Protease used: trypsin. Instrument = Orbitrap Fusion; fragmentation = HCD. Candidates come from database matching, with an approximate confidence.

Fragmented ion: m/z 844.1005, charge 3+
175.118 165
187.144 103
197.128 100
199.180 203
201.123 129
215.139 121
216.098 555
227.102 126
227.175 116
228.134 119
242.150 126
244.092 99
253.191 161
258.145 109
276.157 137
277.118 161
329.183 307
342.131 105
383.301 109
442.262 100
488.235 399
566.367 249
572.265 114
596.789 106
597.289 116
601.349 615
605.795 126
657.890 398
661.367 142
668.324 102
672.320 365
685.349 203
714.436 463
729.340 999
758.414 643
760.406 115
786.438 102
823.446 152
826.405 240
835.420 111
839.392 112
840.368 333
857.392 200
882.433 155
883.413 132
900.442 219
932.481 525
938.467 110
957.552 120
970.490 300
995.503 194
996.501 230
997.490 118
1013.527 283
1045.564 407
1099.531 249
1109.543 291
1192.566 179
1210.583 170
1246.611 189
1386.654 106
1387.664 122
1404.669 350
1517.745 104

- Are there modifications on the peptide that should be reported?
  Nope.

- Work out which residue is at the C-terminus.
  Lysine, i.e. K.

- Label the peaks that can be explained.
  276.157 is y2 +EK, 488.235 is y4 +PD, 672.320 is y6 +PS, 729.340 is y7 +G, 857.392 is y8 +Q, 970.490 is y9 +L, 1099.531 is y10 +E, 1246.611 is y11 +F, 1404.669 is y13 +GT, 1517.745 is y14 +I, 216.098 is b2 +SQ, 329.183 is b3 +L, 442.262 is b4 +L, 685.349 is b6 +NE, 900.442 is b8 +SQ, 1013.527 is b9 +I, 258.145 is y2-H2O, 839.392 is y8-H2O, 840.368 is y8-NH3, 1386.654 is y13-H2O, 1387.664 is y13-NH3, 668.324 is b6-NH3, 882.433 is b8-H2O, 883.413 is b8-NH3, 995.503 is b9-H2O, 996.501 is b9-NH3, 199.180 is internal LL-CO, 227.175 is internal LL, 228.134 is internal LN, 242.150 is internal QL, 244.092 is internal NE, 277.118 is internal FE, 342.131 is internal PDE

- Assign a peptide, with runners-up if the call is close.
  * SQLLNESQIIGTFELQGPSPDEK: 99%

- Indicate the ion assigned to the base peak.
  The annotation at m/z 729.340 is y7, which stands for the last 7 residues (GPSPDEK), charge 1+.

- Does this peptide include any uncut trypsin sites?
  None present.

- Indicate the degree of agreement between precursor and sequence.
  Calculated m/z: 844.0939; error: +7.8 ppm.